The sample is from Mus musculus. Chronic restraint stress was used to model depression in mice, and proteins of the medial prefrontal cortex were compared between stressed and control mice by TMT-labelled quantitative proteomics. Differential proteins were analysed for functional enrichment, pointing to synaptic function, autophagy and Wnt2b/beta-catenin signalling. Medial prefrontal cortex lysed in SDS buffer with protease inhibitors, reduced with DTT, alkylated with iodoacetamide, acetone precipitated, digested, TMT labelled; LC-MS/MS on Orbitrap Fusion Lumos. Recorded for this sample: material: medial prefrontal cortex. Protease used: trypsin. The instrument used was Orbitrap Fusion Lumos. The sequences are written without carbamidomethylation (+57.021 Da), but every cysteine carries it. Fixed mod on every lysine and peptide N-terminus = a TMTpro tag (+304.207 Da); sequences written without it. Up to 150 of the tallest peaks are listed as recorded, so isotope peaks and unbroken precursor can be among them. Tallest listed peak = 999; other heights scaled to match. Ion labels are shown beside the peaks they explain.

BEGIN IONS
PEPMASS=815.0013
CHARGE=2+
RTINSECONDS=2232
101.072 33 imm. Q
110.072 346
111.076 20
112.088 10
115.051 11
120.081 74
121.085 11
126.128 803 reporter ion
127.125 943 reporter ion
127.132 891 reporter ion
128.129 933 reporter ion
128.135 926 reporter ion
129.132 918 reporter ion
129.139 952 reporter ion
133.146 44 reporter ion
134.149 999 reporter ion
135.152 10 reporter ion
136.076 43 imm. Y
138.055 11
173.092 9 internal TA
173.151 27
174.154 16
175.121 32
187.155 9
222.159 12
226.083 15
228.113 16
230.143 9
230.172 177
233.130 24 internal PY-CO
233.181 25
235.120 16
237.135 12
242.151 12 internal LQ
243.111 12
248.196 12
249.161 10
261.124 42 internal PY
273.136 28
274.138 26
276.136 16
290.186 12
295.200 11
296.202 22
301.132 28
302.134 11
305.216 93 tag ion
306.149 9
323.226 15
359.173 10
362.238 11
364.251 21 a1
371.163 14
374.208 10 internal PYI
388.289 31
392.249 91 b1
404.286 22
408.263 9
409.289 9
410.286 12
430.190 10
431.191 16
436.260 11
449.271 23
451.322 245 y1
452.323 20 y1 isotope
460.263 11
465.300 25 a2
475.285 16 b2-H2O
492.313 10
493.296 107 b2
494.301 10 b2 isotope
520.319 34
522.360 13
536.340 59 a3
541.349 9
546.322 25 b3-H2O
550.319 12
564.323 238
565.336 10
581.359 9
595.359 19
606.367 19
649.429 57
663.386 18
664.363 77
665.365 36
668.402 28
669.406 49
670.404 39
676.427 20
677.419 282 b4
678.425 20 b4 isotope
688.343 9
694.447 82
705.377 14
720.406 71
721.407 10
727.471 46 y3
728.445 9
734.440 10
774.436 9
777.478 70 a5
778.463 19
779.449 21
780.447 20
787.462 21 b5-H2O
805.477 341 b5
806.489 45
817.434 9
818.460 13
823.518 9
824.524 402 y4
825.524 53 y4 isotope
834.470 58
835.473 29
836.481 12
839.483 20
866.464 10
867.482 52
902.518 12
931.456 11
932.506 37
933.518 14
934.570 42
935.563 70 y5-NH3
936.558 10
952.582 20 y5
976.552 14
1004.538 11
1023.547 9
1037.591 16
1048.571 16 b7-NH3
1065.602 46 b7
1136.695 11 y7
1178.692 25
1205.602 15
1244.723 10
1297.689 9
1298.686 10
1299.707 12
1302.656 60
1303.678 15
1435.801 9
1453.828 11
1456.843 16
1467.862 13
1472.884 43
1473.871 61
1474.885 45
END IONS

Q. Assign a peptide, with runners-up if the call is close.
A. STALQPYIK, confident
Probably mixed in: GSTNLGVNQAGFTLHSAVYAARPDAK, 4+, precursor 814.20. Ions: b2 (449.271), y2 (522.360), b3 (550.319), b4 (664.363), y4 (734.440), b6 (834.470)